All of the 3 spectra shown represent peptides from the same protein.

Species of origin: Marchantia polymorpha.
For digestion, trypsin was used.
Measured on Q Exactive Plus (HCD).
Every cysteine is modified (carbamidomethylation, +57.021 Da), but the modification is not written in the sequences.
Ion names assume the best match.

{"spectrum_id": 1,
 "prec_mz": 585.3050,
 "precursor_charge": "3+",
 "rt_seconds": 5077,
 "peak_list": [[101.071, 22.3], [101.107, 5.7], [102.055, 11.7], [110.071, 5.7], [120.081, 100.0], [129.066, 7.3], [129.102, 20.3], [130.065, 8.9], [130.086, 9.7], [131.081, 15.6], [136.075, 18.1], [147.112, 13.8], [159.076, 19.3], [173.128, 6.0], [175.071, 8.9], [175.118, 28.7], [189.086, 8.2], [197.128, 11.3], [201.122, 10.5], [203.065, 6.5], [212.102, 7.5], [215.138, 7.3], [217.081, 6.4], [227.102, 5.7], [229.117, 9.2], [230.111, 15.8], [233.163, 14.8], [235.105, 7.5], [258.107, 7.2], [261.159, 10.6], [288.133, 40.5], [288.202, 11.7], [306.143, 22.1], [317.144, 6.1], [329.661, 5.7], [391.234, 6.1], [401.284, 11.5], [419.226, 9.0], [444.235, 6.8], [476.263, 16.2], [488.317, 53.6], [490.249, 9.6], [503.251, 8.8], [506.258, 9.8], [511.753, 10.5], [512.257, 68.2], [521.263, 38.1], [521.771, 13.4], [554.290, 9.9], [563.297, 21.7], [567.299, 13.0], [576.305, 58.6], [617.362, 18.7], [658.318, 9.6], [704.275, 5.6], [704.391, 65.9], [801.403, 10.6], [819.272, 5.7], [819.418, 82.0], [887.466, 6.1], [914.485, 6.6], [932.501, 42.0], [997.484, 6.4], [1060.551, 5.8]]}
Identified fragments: 175.12 [y1 +R]; 288.20 [y2 +L]; 401.28 [y3 +L]; 488.32 [y4 +S]; 617.36 [y5 +E]; 704.39 [y6 +S]; 819.42 [y7 +D]; 932.50 [y8 +L]; 1060.55 [y9 +Q]; 159.08 [b2 +AS]; 306.14 [b3 +F]; 419.23 [b4 +L]; 506.26 [b5 +S]; 801.40 [y7-H2O]; 914.49 [y8-H2O]; 288.13 [b3-H2O]; 131.08 [a2]; 391.23 [a4]; 173.13 [int LS-CO]; 175.07 [int SS]; 189.09 [int ST]; 201.12 [int LS]; 203.07 [int DS]; 212.10 [int TQ-H2O]; 217.08 [int SE]; 229.12 [int LD]; 230.11 [int TQ]; 233.16 [int FL-CO]; 235.11 [int SF]; 261.16 [int FL]; 317.14 [int STQ]; 101.07 [imm. Q]; 102.06 [imm. E]; 120.08 [imm. F]
Likeliest peptide: ASFLSSTQLDSESLLR
Assignment confidence: 0.99
Could also be: none

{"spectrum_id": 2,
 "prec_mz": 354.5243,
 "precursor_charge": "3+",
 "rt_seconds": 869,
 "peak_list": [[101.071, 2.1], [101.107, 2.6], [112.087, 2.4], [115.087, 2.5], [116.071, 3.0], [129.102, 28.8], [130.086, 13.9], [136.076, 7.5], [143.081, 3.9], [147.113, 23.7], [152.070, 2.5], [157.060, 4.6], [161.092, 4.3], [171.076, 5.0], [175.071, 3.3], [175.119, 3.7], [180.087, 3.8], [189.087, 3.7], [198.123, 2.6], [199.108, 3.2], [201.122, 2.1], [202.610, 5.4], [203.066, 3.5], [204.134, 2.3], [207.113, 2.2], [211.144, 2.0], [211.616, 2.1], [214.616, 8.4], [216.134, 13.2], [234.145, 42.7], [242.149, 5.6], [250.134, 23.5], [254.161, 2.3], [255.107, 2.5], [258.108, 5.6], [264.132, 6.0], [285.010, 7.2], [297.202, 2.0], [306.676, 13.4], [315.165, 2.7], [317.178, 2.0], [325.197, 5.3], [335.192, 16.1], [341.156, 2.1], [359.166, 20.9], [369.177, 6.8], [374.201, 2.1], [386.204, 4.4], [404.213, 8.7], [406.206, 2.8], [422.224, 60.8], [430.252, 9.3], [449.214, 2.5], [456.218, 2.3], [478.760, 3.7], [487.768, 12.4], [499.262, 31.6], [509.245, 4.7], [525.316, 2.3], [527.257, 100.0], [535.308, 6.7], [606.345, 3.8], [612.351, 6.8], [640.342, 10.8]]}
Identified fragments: 147.11 [y1 +K]; 234.15 [y2 +S]; 335.19 [y3 +T]; 422.22 [y4 +S]; 211.62 [y4++]; 535.31 [y5 +I]; 606.35 [y6 +A]; 430.25 [y8++ +RP]; 487.77 [y9++ +D]; 203.07 [b2 +SD]; 359.17 [b3 +R]; 180.09 [b3++]; 456.22 [b4 +P]; 527.26 [b5 +A]; 264.13 [b5++]; 640.34 [b6 +I]; 129.10 [y1-H2O]; 130.09 [y1-NH3]; 216.13 [y2-H2O]; 317.18 [y3-H2O]; 404.21 [y4-H2O]; 202.61 [y4-H2O++]; 478.76 [y9-H2O++]; 341.16 [b3-H2O]; 509.25 [b5-H2O]; 175.07 [a2]; 499.26 [a5]; 161.09 [int ST-CO]; 171.08 [int ST-H2O]; 189.09 [int ST]; 201.12 [int IS]; 254.16 [int RP]; 325.20 [int RPA]; 101.11 [imm. K]; 112.09 [imm. R-NH3]
Likeliest peptide: SDRPAISTSK
Assignment confidence: 0.99
Could also be: none

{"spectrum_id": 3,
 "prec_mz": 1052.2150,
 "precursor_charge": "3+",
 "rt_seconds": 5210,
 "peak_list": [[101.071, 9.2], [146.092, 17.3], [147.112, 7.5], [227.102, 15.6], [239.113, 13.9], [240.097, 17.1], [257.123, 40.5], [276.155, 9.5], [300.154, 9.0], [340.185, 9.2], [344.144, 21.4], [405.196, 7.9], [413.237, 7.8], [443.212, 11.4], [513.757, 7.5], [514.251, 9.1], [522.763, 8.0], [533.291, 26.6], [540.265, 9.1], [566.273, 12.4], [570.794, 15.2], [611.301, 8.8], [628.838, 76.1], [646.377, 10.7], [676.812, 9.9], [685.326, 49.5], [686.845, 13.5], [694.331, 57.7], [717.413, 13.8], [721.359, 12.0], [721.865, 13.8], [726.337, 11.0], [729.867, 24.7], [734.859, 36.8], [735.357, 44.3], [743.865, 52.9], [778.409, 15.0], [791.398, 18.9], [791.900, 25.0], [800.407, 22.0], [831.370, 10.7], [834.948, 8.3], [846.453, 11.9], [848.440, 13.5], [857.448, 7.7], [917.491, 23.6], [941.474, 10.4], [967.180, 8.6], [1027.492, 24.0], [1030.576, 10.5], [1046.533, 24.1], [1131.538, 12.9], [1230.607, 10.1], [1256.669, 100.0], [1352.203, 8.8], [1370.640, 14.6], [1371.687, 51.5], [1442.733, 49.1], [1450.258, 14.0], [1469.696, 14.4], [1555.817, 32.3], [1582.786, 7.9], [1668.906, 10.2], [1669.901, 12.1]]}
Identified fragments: 147.11 [y1 +K]; 276.16 [y2 +E]; 405.20 [y3 +E]; 533.29 [y4 +K]; 646.38 [y5 +I]; 717.41 [y6 +A]; 846.45 [y7 +E]; 917.49 [y8 +A]; 1030.58 [y9 +I]; 1256.67 [y11 +PE]; 628.84 [y11++]; 1371.69 [y12 +D]; 1442.73 [y13 +A]; 721.87 [y13++]; 1555.82 [y14 +L]; 778.41 [y14++]; 1668.91 [y15 +I]; 834.95 [y15++]; 257.12 [b2 +QQ]; 522.76 [b10++]; 694.33 [b13++ +LDD]; 743.87 [b14++ +V]; 800.41 [b15++ +I]; 239.11 [b2-H2O]; 240.10 [b2-NH3]; 831.37 [b8-NH3]; 1027.49 [b10-NH3]; 513.76 [b10-H2O++]; 514.25 [b10-NH3++]; 570.79 [b11-NH3++]; 1370.64 [b13-NH3]; 685.33 [b13-H2O++]; 1469.70 [b14-NH3]; 734.86 [b14-H2O++]; 735.36 [b14-NH3++]; 1582.79 [b15-NH3]; 791.40 [b15-H2O++]; 791.90 [b15-NH3++]; 848.44 [b16-NH3++]; 941.47 [b18-NH3++]; 101.07 [a1]; 1046.53 [parent-NH3+++]; 227.10 [int PE]; 300.15 [int LAD]; 340.19 [int PEI]; 344.14 [int LDD]; 413.24 [int ILAD]; 443.21 [int VLDD]; 540.27 [int PVLDD]; 611.30 [int PEIAEA]; 1669.90 [y15 isotope]
Likeliest peptide: QQPVHSNGPVLDDVILADPEIAEAIKEEK
Assignment confidence: 0.99
Could also be: none

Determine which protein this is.
glutamate synthase (ferredoxin) (AXG93_3217s1470, A0A176VWF3).